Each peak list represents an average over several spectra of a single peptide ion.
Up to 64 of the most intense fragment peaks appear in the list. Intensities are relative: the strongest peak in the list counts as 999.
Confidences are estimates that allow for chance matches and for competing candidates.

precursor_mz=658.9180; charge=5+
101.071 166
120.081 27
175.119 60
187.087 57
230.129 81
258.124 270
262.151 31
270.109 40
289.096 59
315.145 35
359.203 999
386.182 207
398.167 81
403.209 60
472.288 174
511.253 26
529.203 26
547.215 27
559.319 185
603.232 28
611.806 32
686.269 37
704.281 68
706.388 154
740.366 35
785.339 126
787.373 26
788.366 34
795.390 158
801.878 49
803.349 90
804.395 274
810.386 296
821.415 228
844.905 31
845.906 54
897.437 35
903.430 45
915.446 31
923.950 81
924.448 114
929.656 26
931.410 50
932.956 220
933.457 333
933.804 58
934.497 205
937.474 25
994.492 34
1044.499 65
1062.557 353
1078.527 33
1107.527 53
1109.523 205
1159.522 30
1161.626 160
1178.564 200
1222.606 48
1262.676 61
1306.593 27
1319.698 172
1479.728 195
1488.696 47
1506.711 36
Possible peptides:
1. IEFTLYDC[Carbamidomethyl]LDRAWQC[Carbamidomethyl]GTVQLDFSLPSR - 0.99
Chemical formula: C146H220N38O45S2
Theoretical neutral mass: 3289.5536 Da
Bonds covered: 16 of 26
Protein match: Threonine--tRNA ligase (thrS, P0A8M3)
Location: 466-492
Taxon: Escherichia coli
Order not fixed by the main ion series: I1-R11
Fragment ions: [(175.119, "y1 +R"), (262.151, "y2 +S"), (359.203, "y3 +P"), (472.288, "y4 +L"), (559.319, "y5 +S"), (706.388, "y6 +F"), (821.415, "y7 +D"), (934.497, "y8 +L"), (1062.557, "y9 +Q"), (1161.626, "y10 +V"), (1262.676, "y11 +T"), (1319.698, "y12 +G"), (1479.728, "y13 +C[Carbamidomethyl]"), (740.366, "y13^2"), (804.395, "y14^2 +Q"), (897.437, "y15^2 +W"), (932.956, "y16^2 +A"), (795.390, "y14-H2O^2"), (923.950, "y16-H2O^2"), (924.448, "y16-NH3^2"), (1506.711, "b25-NH3^2"), (230.129, "internal AW-CO"), (258.124, "internal AW"), (289.096, "internal QC[Carbamidomethyl]"), (315.145, "internal WQ"), (386.182, "internal AWQ"), (101.071, "Q immonium"), (120.081, "F immonium"), (933.457, "y16^2 13C")]

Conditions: Biological source: Escherichia coli. The data were collected using HCD fragmentation.